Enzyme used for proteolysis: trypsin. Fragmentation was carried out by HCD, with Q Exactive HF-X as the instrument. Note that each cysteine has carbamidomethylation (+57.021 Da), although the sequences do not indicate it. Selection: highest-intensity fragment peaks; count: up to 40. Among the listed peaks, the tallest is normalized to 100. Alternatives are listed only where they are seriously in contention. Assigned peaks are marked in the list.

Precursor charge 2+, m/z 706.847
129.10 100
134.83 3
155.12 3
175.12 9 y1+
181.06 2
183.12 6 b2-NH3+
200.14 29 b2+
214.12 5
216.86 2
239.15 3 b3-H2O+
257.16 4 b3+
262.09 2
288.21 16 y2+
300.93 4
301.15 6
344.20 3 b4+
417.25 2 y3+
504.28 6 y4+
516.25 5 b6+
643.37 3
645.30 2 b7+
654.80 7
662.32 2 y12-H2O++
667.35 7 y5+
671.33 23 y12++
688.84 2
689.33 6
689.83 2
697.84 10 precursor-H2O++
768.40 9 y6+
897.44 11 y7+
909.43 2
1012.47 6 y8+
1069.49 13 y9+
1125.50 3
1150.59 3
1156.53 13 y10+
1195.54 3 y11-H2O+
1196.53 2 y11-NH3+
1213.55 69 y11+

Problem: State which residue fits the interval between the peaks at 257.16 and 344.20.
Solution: For a gap of 87.04, the match is serine (S), with residue mass 87.03.

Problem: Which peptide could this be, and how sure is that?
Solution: AKGSGDETYSELR
Match confidence: 99%

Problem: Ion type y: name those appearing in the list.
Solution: y1, y2, y3, y4, y5, y6, y7, y8, y9, y10, y11 and y12.